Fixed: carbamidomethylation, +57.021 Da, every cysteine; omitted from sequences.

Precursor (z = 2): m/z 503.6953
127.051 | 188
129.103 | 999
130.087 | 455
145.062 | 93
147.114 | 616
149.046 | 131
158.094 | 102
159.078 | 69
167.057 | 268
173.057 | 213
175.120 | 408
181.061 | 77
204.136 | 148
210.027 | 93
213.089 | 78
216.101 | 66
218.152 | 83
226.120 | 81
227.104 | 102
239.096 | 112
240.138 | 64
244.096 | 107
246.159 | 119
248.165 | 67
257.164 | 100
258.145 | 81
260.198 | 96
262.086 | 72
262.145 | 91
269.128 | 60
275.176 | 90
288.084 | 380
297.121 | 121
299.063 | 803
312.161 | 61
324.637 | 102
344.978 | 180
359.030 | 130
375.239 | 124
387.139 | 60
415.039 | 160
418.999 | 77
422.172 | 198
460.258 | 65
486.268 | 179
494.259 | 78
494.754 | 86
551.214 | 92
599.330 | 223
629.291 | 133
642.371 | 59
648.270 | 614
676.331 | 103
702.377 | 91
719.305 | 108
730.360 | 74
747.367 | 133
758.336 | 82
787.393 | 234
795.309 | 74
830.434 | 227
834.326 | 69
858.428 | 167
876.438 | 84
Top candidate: GDDAPECDK
Estimated confidence: very high
Not ruled out: nothing close
Molecular formula: C38H59N11O19S | Monoisotopic mass: 1005.3709 Da | Explained intensity: 38% | Neutral mass: 1005.376 Da | Residues the ladder does not order: G1-D2
Fragment ions:
- y1-18, 129.10
- y1-17, 130.09
- a2, 145.06
- y1, 147.11
- b2, 173.06
- y2, 262.15
- b3, 288.08
- y5^2, 324.64
- y3, 422.17
- y4, 551.21
- y5, 648.27
- y6, 719.31
- y7, 834.33

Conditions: Biological source: Arabidopsis thaliana. Soluble protein extracts from 6-day-old seedlings grown on plates with or without the plastid translation inhibitor lincomycin were analysed by DDA proteomics to find chloroplast transit peptide fragments. Wild type and gun1 mutants were compared; the runs here are wild type (Col-0) only. Sample conditions: strain: Col-0; genotype: wild type; material: seedlings (cotyledons); treatment: lincomycin; time: 6 days after sowing; extract: soluble protein fraction. The sample was digested using trypsin. The experiment used Q Exactive as its mass spectrometer.